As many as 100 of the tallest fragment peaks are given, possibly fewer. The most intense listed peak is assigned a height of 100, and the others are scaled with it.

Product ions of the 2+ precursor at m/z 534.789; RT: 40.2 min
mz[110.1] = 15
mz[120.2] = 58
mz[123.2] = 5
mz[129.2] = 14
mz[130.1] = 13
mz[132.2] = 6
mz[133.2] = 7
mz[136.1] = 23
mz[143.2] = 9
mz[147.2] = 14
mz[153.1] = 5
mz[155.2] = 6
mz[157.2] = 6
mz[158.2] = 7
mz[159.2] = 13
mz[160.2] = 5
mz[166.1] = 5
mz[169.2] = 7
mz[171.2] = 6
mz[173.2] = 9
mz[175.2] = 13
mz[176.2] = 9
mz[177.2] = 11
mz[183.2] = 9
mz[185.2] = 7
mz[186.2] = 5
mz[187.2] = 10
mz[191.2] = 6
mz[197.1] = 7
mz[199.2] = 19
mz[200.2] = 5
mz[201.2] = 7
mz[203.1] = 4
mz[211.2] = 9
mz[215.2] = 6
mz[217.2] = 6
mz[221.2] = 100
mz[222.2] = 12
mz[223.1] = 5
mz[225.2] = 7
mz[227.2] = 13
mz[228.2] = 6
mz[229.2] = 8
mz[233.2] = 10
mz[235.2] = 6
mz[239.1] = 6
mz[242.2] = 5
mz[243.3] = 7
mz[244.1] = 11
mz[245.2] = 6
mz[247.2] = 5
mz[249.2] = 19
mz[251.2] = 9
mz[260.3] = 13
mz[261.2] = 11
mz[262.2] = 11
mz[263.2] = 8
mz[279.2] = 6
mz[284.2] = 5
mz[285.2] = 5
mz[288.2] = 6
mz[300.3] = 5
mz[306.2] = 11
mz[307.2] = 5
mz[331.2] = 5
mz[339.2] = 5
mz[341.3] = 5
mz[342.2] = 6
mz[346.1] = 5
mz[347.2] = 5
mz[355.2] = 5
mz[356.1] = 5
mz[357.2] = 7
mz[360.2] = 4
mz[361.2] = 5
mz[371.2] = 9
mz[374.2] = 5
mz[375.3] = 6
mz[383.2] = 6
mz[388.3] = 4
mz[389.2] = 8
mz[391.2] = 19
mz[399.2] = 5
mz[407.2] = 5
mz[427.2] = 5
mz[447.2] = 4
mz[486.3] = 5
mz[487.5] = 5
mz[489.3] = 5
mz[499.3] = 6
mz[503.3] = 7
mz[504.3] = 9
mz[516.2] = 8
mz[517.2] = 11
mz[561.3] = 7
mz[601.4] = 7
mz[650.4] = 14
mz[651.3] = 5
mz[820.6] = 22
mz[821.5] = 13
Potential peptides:
* TFGIFNELK - very high, 99%
Bonds covered: 7 of 8 | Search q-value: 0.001 | Protein: Neprilysin-1 (100577845, A0A7M7GU97) | Neutral mass: 1067.563 Da | Order not shown by the fragments: T1-F2
Identified fragments:
  147.2 y1
  260.3 y2
  389.2 y3
  503.3 y4
  650.4 y5
  820.6 y7
  249.2 b2
  306.2 b3
  129.2 y1-H2O
  242.2 y2-H2O
  371.2 y3-H2O
  486.3 y4-NH3
  288.2 b3-H2O
  221.2 a2
  120.2 F immonium
  651.3 y5 iso1
  821.5 y7 iso1

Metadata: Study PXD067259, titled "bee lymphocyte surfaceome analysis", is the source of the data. Sample source (organism): Apis mellifera. Hemolymph hemocytes pelleted, washed with EDTA-DPBS or EDTA-ABC, cell-surface shaving with trypsin 1 h at 37°C, supernatant further digested 16 h, Omix tip cleanup; nano LC (uPAC column) on Orbitrap Exploris 240, 60 min DDA shotgun. The sample: material: hemocytes; extract: cell-surface tryptic shaving peptides. The digesting enzyme was trypsin. The instrument in this experiment was Orbitrap Exploris 240; ions were fragmented by HCD. The fragment scans are low resolution (about ±0.5 m/z).